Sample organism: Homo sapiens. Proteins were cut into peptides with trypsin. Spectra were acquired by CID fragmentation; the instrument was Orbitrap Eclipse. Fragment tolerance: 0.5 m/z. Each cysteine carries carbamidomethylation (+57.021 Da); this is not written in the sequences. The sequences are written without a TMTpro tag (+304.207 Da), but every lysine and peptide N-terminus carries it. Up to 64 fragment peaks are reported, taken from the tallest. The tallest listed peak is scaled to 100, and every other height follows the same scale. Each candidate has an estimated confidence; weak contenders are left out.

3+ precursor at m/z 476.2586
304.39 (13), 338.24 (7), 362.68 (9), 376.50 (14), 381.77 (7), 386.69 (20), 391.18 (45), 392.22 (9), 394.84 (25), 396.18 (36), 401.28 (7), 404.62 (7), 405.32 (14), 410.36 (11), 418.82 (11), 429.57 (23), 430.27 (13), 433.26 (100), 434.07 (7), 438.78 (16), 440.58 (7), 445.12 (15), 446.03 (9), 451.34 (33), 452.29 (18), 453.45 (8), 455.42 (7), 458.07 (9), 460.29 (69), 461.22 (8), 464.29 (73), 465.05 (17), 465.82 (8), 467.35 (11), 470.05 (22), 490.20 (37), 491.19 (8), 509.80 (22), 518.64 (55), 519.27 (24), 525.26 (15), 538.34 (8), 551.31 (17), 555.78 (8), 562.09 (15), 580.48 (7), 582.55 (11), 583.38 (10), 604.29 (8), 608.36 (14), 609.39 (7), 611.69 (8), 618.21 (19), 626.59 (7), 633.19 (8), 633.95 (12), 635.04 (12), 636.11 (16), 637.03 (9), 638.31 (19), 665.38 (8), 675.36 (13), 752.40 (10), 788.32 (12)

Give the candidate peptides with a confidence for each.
{"FVGGSGQVSER": "very high, 99%"}

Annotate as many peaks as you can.
338.24 -> y6++, 381.77 -> y7++, 391.18 -> y3, 392.22 -> y3 M+1, 396.18 -> b6-H2O++, 405.32 -> b6++, 410.36 -> y8++, 438.78 -> y9++, 460.29 -> b7-H2O++, 490.20 -> y4, 491.19 -> y4 M+1, 518.64 -> b8++, 551.31 -> b2, 608.36 -> b3, 609.39 -> b3 M+1, 618.21 -> y5, 665.38 -> b4, 675.36 -> y6, 752.40 -> b5

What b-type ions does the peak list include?
b2, b3, b4, b5, b6 and b8.